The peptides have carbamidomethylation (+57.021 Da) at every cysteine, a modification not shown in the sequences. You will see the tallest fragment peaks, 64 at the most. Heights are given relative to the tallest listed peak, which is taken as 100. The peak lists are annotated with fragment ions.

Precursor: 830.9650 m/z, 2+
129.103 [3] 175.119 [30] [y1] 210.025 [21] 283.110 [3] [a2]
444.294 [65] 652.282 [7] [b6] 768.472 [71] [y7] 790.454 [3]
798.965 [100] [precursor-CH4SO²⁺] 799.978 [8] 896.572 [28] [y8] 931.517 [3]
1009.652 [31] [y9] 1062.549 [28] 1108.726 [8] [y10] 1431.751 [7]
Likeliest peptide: M(+15.99)YGGQVIKPGNIIVR [90%]
Molecular formula: C74H125N21O20S | Monoisotopic mass: 1659.9130 Da | Explained intensity: 67% | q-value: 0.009 | Species: Pseudomonas putida | Observed mass: 1659.915 Da | Residues whose order the peaks leave open: M1-Q5, P9-V14

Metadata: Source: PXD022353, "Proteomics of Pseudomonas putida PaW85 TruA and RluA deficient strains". Origin (species): Pseudomonas putida KT2440. enzyme=trypsin. Source instrument: LTQ Orbitrap XL.